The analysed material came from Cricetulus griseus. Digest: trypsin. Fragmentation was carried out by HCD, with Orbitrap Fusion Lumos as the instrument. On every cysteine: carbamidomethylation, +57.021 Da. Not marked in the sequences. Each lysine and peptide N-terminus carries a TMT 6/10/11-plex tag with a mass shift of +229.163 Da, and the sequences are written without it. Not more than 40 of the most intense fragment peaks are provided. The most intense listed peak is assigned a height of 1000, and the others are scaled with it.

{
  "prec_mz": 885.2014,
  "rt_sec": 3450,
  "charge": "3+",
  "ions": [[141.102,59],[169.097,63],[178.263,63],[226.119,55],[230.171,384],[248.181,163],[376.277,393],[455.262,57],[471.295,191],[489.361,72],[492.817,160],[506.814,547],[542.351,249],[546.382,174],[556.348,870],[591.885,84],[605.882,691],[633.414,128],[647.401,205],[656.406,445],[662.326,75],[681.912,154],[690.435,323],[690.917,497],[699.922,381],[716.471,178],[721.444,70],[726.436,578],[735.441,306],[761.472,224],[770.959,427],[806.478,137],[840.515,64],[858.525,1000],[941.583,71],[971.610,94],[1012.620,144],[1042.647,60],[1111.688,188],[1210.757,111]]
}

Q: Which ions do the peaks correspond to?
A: internal PA-CO = 141.102; internal PA = 169.097; internal PQ = 226.119; whole tag = 230.171; y1 = 376.277; b4^2 = 471.295; y2 = 489.361; b5^2 = 506.814; y3 = 546.382; b6^2 = 556.348; b7^2 = 605.882; y4 = 633.414; b8-H2O^2 = 647.401; b8^2 = 656.406; y5 = 690.435; b9-H2O^2 = 690.917; b9^2 = 699.922; b2 = 716.471; b10-H2O^2 = 726.436; b10^2 = 735.441; y6 = 761.472; b11^2 = 770.959; b12^2 = 806.478; y7-H2O = 840.515; y7 = 858.525; b4 = 941.583; y8 = 971.610; b5 = 1012.620; y9 = 1042.647; b6 = 1111.688; b7 = 1210.757

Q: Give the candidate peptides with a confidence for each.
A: EKPQAVVTSAAAALPAGSGIK [very high, 99%]

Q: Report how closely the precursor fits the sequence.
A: Calculated m/z: 885.2000; error: +1.5 ppm.

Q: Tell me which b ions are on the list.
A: b2, b4, b5, b6, b7, b8, b9, b10, b11 and b12.